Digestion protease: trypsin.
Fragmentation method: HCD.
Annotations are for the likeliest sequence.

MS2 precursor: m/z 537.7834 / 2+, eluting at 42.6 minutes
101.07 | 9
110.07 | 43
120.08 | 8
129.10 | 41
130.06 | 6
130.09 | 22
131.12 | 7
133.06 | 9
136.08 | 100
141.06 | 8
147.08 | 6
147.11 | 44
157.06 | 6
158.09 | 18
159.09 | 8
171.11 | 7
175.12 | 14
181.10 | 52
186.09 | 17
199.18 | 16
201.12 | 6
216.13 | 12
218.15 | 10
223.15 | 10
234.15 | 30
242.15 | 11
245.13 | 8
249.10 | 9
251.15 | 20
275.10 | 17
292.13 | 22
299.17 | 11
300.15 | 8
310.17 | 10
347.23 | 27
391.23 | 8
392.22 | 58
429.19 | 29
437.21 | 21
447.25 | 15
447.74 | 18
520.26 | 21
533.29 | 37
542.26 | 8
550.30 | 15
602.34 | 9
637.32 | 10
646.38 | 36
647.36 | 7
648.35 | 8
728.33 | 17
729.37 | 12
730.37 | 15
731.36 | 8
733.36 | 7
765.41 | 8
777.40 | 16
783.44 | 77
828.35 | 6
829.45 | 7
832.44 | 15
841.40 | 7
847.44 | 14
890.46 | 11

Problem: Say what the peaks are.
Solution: {"y1": 147.11, "y2": 234.15, "y3": 347.23, "y5": 533.29, "y6": 646.38, "y7": 783.44, "y7++": 392.22, "b2": 292.13, "b3": 429.19, "b6": 728.33, "y1-H2O": 129.10, "y1-NH3": 130.09, "y2-H2O": 216.13, "y8-H2O++": 447.25, "y8-NH3++": 447.74, "b2-NH3": 275.10, "int(LS)": 201.12, "int(HL-CO)": 223.15, "int(HL)": 251.15, "int(HLAD)": 437.21, "immonium Q": 101.07, "immonium H": 110.07, "immonium Y": 136.08}

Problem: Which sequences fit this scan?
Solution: YQHLADLSK, almost certain, 99%